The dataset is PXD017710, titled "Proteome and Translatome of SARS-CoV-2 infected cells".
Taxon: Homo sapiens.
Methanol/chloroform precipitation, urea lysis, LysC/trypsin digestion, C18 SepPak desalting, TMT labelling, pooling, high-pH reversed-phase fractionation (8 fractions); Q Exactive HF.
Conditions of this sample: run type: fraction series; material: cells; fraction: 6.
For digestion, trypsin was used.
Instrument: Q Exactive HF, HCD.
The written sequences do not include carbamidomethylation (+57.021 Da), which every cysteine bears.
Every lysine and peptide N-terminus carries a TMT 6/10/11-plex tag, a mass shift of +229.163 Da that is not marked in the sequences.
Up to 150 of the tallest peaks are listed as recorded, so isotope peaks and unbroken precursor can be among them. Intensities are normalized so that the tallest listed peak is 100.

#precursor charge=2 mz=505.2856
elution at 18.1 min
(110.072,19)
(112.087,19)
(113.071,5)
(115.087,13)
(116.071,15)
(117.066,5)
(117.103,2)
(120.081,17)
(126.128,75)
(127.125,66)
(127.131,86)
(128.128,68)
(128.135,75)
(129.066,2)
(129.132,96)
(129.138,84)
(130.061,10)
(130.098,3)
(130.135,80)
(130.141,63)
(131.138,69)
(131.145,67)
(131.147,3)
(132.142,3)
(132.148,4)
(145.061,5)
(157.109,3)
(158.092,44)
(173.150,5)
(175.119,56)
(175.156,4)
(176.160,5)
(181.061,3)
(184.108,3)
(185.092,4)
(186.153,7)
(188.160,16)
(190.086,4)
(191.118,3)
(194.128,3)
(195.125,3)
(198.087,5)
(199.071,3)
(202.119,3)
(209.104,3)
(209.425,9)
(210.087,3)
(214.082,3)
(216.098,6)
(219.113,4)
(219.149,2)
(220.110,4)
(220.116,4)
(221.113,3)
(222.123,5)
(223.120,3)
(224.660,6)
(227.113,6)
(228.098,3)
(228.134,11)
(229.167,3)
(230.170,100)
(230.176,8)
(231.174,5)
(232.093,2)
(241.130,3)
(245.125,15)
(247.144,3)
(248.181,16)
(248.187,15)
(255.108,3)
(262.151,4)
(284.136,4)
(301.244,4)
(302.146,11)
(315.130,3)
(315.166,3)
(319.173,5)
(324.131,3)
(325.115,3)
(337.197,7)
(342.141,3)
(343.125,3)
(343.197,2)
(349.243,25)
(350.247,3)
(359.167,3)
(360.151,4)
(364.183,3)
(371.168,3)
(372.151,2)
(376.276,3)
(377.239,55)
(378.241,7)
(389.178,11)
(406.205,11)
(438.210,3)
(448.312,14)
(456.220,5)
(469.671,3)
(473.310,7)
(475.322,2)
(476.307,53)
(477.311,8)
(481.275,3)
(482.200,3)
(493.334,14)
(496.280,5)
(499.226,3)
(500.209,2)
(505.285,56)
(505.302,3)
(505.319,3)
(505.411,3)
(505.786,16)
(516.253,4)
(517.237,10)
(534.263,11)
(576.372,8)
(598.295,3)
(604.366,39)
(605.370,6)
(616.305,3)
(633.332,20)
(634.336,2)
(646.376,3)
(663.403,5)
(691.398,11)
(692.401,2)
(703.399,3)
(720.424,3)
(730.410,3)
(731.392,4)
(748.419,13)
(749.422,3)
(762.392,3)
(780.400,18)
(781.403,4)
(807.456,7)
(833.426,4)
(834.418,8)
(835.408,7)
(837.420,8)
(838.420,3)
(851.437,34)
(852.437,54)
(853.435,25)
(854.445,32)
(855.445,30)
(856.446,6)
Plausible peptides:
1) FVQSGSR (prob. 0.99)
PTMs: only the fixed ones
Molecular formula: C41[13C]4H73N12[15N]O13
Mass error: +1.1 ppm
Matched intensity: 72%
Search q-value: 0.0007
From protein: Multifunctional procollagen lysine hydroxylase and glycosyltransferase LH3 (PLOD3, O60568)
Residues: 129-135
Taxon: Homo sapiens
Neutral mass: 1008.557 Da
Order taken from the database: none
Labelled peaks: [(175.119, "y1 +R"), (262.151, "y2 +S"), (319.173, "y3 +G"), (406.205, "y4 +S"), (534.263, "y5 +Q"), (633.332, "y6 +V"), (377.239, "b1 +F"), (476.307, "b2 +V"), (604.366, "b3 +Q"), (691.398, "b4 +S"), (748.419, "b5 +G"), (157.109, "y1-H2O"), (158.092, "y1-NH3"), (245.125, "y2-NH3"), (302.146, "y3-NH3"), (389.178, "y4-NH3"), (516.253, "y5-H2O"), (517.237, "y5-NH3"), (616.305, "y6-NH3"), (730.410, "b5-H2O"), (731.392, "b5-NH3"), (349.243, "a1"), (448.312, "a2"), (576.372, "a3"), (663.403, "a4"), (720.424, "a5"), (496.280, "prec-H2O^2"), (505.285, "prec^2"), (117.066, "SG-CO internal"), (145.061, "SG internal"), (198.087, "QS-H2O internal"), (214.082, "SGS-H2O internal"), (216.098, "QS internal"), (228.134, "VQ internal"), (232.093, "SGS internal"), (315.166, "VQS internal"), (360.151, "QSGS internal"), (112.087, "R-NH3 immonium"), (120.081, "F immonium"), (230.170, "tag ion"), (126.128, "reporter ion"), (127.125, "reporter ion"), (127.131, "reporter ion"), (128.128, "reporter ion"), (128.135, "reporter ion"), (129.132, "reporter ion"), (129.138, "reporter ion"), (130.135, "reporter ion"), (130.141, "reporter ion"), (131.138, "reporter ion"), (131.145, "reporter ion"), (131.147, "reporter ion"), (132.142, "reporter ion 13C"), (132.148, "reporter ion 13C"), (231.174, "tag ion 13C"), (350.247, "a1 13C"), (378.241, "b1 13C"), (477.311, "b2 13C"), (605.370, "b3 13C"), (634.336, "y6 13C"), (692.401, "b4 13C"), (749.422, "b5 13C")]